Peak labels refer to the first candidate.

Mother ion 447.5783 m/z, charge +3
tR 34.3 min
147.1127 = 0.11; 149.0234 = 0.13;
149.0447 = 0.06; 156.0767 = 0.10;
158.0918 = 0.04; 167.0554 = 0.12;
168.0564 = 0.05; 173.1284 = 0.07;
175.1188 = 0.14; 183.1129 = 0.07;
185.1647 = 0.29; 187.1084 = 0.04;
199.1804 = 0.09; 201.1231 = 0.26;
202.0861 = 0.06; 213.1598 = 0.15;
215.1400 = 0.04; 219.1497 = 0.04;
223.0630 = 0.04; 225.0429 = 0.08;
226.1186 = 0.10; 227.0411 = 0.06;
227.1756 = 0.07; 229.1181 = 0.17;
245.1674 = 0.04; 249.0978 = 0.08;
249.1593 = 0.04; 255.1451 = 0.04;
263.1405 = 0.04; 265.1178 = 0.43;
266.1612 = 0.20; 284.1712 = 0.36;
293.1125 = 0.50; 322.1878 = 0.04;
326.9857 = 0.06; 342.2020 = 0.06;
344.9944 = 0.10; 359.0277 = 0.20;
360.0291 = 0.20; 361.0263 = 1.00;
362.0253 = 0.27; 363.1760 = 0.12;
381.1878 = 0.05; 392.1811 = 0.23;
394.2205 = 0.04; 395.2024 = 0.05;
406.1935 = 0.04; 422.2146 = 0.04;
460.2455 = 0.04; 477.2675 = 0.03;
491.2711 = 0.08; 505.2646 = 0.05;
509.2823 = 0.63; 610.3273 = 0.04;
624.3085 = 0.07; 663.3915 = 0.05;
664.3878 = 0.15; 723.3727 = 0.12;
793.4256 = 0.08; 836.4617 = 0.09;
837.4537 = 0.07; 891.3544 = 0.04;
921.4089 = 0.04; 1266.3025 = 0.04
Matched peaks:
147.1127	y1+ +K
284.1712	y2+ +H
509.2823	y4+ +PQ
255.1451	y4++
624.3085	y5+ +D
723.3727	y6+ +V
836.4617	y7+ +L
293.1125	b2+ +YE
392.1811	b3+ +V
505.2646	b4+ +I
266.1612	y2-H2O+
394.2205	y3-H2O+
395.2024	y3-NH3+
491.2711	y4-H2O+
265.1178	a2+
477.2675	a4+
342.2020	int. EVI
363.1760	int. PQH
Rank 1: YEVILVDPQHK
Confidence: secure
Mods: none; Elemental formula: C62H97N15O18; Error: -0.4 ppm; Share of listed intensity explained: 39%; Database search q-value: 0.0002; Source protein: Ribosomal protein L15 (MMYC01_209654, A0A175VSV2); Species: Madurella mycetomatis; Specificity: one end was not made by the enzyme; Order taken from the database: Y1-E2, P8-Q9

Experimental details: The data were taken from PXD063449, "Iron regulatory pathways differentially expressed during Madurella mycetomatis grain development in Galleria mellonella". Species: Madurella mycetomatis. Sample details: strain: MM55; material: mycelia; treatment: iron limitation; time: 7 days; medium: iron-deplete yeast nitrogen base with glucose and glutamine, pH 6.5; extract: SDS lysate, FASP tryptic digest. The proteins underwent trypsin digestion. Mass spectrometer Q Exactive, fragmentation HCD.